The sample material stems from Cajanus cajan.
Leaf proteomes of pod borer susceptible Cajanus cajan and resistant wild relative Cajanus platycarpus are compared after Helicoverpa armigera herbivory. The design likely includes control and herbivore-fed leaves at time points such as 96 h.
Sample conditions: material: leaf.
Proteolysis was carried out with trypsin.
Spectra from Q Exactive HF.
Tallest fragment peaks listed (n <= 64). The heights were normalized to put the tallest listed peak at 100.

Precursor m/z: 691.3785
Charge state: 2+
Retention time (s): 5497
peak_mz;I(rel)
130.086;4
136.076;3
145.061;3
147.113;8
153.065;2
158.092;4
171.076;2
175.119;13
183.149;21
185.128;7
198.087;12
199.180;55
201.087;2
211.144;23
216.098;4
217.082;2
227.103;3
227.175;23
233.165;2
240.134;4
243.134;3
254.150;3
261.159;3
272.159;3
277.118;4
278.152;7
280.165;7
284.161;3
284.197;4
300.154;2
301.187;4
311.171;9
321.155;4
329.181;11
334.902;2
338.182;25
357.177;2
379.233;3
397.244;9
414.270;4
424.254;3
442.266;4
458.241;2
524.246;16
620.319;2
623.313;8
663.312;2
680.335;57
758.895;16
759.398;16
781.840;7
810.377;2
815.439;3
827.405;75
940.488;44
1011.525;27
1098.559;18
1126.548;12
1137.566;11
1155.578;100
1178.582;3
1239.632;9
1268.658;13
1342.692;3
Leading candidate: LLGSALFGVGEYR, very strong, 99%
Chemical formula: C64H100N16O18 | Theoretical neutral mass: 1380.7402 Da | Explained intensity: 74% | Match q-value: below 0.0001 | Protein: TPR repeat-containing protein At1g05150 family (KK1_002813, A0A151SP00) | Organism: Cajanus cajan
Fragment matches: 136.076 [Imm-Y] | 145.061 [internal GS] | 158.092 [y1-NH3] | 175.119 [y1] | 185.128 [internal AL] | 198.087 [internal GSA-H2O] | 199.180 [a2] | 216.098 [internal GSA] | 227.175 [b2] | 233.165 [internal LF-CO] | 254.150 [internal SAL-H2O] | 261.159 [internal LF] | 272.159 [internal SAL] | 284.197 [b3] | 321.155 [y2-NH3] | 329.181 [internal LGSA] | 338.182 [y2] | 414.270 [a5] | 424.254 [b5-H2O] | 442.266 [b5] | 524.246 [y4] | 623.313 [y5] | 663.312 [y6-NH3] | 680.335 [y6] | 810.377 [y7-NH3] | 827.405 [y7] | 940.488 [y8] | 1011.525 [y9] | 1098.559 [y10] | 1137.566 [y11-H2O] | 1155.578 [y11] | 1268.658 [y12]